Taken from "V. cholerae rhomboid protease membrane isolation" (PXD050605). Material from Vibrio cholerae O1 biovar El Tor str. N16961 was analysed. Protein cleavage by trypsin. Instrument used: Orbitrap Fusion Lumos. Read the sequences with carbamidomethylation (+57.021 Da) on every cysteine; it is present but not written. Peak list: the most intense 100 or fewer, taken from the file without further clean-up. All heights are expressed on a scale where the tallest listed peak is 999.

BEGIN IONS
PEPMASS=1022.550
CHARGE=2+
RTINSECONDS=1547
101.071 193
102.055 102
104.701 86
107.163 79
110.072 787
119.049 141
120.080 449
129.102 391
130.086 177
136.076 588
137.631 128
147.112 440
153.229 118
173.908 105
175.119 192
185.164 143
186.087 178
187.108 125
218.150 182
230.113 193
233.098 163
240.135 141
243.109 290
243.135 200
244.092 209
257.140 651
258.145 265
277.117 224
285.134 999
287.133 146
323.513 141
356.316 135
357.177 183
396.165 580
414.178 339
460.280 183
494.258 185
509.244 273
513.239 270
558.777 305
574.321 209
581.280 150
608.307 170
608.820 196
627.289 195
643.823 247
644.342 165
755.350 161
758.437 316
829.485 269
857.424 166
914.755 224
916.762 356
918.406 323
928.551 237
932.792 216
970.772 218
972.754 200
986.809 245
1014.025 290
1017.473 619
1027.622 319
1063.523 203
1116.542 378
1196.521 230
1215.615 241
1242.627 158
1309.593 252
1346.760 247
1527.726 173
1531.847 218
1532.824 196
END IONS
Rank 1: HFEVNAGYVVVAALNELAK (confidence 99%)
Molecular formula: C94H146N24O27 | Theoretical neutral mass: 2043.0789 Da | Matched intensity: 70% | Backbone bonds with an ion: 16 of 18 | Source protein: Pyruvate dehydrogenase E1 component (VC_2414, Q9KPF4) | Residues: 840-858 | Residues the ladder does not order: H1-F2, A13-L14
Peaks accounted for: b2 285.134, Imm-H 110.072, a2 257.140, b9 1017.473, Imm-Y 136.076, b3-H2O 396.165, Imm-F 120.080, y1 147.112, y1-H2O 129.102, b10 1116.542, b3 414.178, b8 918.406, y10 1027.622, y7 758.437, b10++ 558.777, precursor-NH3++ 1014.025, NAG internal 243.109, b9++ 509.244, b4 513.239, y8 829.485, a2 13C 258.145, y13 1346.760, b12++ 643.823, b11 1215.615, y9 928.551, FE internal 277.117, y15 1531.847, NE internal 244.092, y5 574.321, EL internal 243.135, b5 627.289, y4 460.280, LNE internal 357.177, y2 218.150, NA internal 186.087, y1-NH3 130.086, b11++ 608.307, b16++ 857.424, b7 755.350, Imm-E 102.055